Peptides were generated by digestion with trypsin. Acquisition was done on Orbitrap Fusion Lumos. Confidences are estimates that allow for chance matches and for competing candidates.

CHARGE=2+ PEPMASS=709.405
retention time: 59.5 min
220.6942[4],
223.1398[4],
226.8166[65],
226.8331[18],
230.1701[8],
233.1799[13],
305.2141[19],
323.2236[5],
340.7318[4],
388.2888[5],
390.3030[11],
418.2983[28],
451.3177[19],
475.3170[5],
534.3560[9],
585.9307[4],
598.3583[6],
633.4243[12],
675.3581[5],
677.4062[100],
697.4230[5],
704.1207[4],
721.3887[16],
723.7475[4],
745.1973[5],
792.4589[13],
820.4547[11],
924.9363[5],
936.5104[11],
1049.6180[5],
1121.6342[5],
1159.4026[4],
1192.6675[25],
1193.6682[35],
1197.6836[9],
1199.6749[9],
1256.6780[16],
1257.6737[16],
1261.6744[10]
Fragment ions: 451.3177 = y1 +K(tmtpro); 598.3583 = y2 +M(ox); 697.4230 = y3 +V; 418.2983 = b1 +(tmtpro)-L; 475.3170 = b2 +G; 721.3887 = b4 +MD; 820.4547 = b5 +V; 534.3560 = y2-CH4SO; 633.4243 = y3-CH4SO; 936.5104 = y6-CH4SO; 390.3030 = a1; 792.4589 = a5; 677.4062 = precursor-CH4SO++; 305.2141 = tag ion
Plausible peptides:
1. (tmtpro)-LGMDVM(ox)K(tmtpro)	leaning, 65%
2. (tmtpro)-IGMDVM(ox)K(tmtpro)	doubtful, 35%